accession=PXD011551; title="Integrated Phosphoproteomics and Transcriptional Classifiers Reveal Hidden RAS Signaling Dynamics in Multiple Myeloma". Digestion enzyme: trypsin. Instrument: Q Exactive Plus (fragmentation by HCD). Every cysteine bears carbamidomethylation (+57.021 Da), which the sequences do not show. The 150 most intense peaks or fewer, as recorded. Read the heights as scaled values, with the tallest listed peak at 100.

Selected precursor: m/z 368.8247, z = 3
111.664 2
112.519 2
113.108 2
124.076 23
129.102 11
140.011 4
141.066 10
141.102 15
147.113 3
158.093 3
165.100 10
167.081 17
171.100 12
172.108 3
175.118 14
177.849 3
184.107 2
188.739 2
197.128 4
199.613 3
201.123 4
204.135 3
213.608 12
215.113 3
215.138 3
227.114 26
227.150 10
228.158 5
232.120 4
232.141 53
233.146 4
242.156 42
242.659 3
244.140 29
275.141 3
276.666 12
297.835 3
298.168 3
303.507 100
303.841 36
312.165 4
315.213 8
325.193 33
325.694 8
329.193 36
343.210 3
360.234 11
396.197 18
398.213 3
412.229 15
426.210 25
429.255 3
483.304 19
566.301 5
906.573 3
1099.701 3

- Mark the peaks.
    175.118 y1
  232.141 y2
  329.193 y3
  165.100 y3 2+
  244.140 b2
  343.210 b3
  172.108 b3 2+
  158.093 y1-NH3
  215.113 y2-NH3
  312.165 y3-NH3
  398.213 y4-H3PO4
  199.613 y4-H3PO4 2+
  227.114 b2-NH3
  412.229 b4-H3PO4
  315.213 a3
  233.146 y2 isotope

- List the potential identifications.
    SRVS[Phospho]VS[Phospho]PGR | high

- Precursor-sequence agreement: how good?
  The m/z calculates to 368.8248, so the error is -0.3 ppm.

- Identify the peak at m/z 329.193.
  Peak at m/z 329.193, assigned y3: the last 3 residues (PGR), charge 1+.

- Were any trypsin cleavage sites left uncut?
  1 (after R2).

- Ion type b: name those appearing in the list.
  b2 and b3.